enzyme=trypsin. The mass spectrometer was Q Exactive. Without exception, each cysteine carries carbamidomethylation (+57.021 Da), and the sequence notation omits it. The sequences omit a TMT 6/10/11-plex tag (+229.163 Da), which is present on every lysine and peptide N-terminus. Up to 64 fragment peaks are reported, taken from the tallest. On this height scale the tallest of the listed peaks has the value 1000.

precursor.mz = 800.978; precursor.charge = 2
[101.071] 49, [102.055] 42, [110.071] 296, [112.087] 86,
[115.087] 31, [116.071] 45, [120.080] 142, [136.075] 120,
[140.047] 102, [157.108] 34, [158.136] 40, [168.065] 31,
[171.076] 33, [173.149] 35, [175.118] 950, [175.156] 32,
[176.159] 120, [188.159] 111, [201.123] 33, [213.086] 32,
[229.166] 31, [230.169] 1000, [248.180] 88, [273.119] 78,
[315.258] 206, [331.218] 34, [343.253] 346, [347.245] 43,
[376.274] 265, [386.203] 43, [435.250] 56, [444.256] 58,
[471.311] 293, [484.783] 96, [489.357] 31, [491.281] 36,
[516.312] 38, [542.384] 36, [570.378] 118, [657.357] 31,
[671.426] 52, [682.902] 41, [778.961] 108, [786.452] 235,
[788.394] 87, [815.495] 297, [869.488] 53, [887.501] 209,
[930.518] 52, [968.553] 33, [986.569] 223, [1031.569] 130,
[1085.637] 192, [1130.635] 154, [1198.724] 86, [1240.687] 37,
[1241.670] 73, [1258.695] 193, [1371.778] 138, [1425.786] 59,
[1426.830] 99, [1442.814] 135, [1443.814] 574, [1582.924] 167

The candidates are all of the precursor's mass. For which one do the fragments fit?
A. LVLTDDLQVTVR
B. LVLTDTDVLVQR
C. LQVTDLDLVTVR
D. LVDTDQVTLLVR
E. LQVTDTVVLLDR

(E)
Per candidate, the matched b and y ions number 4 for A, 4 for B, 12 for C, 4 for D and 17 for E.

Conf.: secure, 99%
Fragment assignments: immonium Q 101.071, immonium R-NH3 112.087, y1-H2O 157.108, y1 175.118, int. VT 201.123, whole tag 230.169, y2-NH3 273.119, a1 315.258, b1 343.253, y3-NH3 386.203, b2 471.311, y4 516.312, a3 542.384, b3 570.378, b4 671.426, b5 786.452, y7 815.495, b6-H2O 869.488, b6 887.501, y8 930.518, b7-H2O 968.553, b7 986.569, y9 1031.569, b8 1085.637, y10 1130.635, b9 1198.724, y11-H2O 1240.687, y11-NH3 1241.670, y11 1258.695, b11 1426.830